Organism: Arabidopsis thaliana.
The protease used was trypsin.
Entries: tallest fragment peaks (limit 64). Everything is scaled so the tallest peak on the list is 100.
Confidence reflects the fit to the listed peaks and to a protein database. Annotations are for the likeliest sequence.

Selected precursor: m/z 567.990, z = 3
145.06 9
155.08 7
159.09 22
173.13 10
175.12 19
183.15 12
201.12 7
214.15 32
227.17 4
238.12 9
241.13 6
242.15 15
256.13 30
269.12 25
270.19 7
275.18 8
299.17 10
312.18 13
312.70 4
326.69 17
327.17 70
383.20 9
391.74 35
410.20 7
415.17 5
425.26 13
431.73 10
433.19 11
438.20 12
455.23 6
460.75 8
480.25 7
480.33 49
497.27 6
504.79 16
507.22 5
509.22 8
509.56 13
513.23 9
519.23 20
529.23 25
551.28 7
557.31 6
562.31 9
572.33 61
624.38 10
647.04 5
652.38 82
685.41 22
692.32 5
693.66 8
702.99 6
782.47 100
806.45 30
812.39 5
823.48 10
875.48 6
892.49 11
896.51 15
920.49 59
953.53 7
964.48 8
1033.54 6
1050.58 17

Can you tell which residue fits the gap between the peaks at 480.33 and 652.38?
The gap amounts to 172.05; the matching residue is aspartate (D) with carbamidomethylation at residue mass 172.05.

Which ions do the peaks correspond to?
155.08 -> internal-PG, 175.12 -> y1, 269.12 -> internal-PGN, 270.19 -> b2, 312.18 -> y2, 326.69 -> b5^2, 391.74 -> y6^2, 425.26 -> y3, 460.75 -> b8^2, 480.33 -> b4, 562.31 -> precursor-NH3^3, 572.33 -> y4, 624.38 -> a5, 652.38 -> b5, 685.41 -> y5, 782.47 -> y6, 806.45 -> b7, 892.49 -> a8, 896.51 -> y7, 920.49 -> b8, 953.53 -> y8, 1050.58 -> y9

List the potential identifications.
RLPLD(cam)PGNPLFLHR
How sure: 85%

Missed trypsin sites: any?
1 (after R1).

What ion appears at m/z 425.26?
At m/z 425.26: y3, corresponding to the last 3 residues (LHR), charge 1+.